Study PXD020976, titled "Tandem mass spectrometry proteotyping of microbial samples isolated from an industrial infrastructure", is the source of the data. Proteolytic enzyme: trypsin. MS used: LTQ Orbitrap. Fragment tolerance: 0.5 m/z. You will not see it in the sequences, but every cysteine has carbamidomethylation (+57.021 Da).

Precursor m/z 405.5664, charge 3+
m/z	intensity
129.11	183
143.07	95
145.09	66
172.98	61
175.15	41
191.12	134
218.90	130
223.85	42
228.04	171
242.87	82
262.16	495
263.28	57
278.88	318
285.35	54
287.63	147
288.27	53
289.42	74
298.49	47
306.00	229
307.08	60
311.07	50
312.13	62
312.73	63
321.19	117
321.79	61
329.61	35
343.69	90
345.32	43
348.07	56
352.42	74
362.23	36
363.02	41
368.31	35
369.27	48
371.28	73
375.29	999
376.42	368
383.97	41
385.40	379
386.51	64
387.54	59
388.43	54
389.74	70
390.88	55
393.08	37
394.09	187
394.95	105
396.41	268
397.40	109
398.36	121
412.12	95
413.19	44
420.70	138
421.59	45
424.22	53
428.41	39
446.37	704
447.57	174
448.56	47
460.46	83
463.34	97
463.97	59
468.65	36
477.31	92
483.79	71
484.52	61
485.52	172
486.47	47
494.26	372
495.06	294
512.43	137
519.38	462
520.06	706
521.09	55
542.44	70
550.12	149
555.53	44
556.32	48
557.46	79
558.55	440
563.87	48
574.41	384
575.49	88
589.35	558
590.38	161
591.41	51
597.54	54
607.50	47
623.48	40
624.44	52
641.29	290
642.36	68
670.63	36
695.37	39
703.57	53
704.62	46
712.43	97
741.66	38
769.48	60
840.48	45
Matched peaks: y1 at 175.15, y2 at 262.16, y3 at 375.29, y4 at 446.37, y5 at 574.41, y5^2 at 287.63, y9^2 at 494.26, y10^2 at 558.55, b2 at 228.04, b5 at 512.43, b6 at 641.29, b6^2 at 321.19, b7 at 769.48, b7^2 at 385.40, b8 at 840.48, b8^2 at 420.70, b9^2 at 477.31, y9-H2O^2 at 485.52, y3 iso1 at 376.42, y5 iso1 at 575.49, b6 iso1 at 642.36
Peptide matches: {"VKNGLEQAISR": "99%"}
Mods: none; Elemental formula: C51H91N17O17; Protein: Isocitrate lyase (aceA, A0AA86JEN7); Observed mass: 1213.677 Da; Order not fixed by the main ion series: N3-L5